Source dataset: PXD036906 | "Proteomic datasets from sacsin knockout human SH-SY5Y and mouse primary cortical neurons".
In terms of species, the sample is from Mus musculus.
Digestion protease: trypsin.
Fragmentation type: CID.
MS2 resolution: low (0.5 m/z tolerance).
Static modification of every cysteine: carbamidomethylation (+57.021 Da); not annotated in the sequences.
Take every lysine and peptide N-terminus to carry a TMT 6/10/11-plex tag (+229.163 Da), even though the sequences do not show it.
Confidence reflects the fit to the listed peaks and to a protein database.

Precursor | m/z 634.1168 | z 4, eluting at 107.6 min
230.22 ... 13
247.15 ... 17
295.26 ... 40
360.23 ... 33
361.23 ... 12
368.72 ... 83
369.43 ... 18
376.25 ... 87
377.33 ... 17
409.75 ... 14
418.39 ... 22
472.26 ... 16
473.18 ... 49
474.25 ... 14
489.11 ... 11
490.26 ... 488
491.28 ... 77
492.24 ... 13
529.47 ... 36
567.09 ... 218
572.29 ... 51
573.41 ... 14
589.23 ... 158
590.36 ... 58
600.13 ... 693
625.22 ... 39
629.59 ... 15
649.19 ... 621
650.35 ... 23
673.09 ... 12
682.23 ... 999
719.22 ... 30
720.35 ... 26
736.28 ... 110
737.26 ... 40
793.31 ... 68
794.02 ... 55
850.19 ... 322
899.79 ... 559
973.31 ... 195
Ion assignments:
376.25  y1
490.26  y2
589.23  y3
295.26  y3^2
736.28  y4
368.72  y4^2
418.39  y5^2
793.31  b12^2
850.19  b13^2
899.79  b14^2
973.31  b15^2
473.18  y2-NH3
572.29  y3-NH3
377.33  y1 iso1
491.28  y2 iso1
573.41  y3-NH3 iso1
590.36  y3 iso1
737.26  y4 iso1
Peptide call: MLAEDELRDAVLLVFVNK [confident]
Modifications: only the fixed ones
Theoretical neutral mass: 2532.4391 Da
Matched intensity: 45%
Stretches of unproven order: M1-L12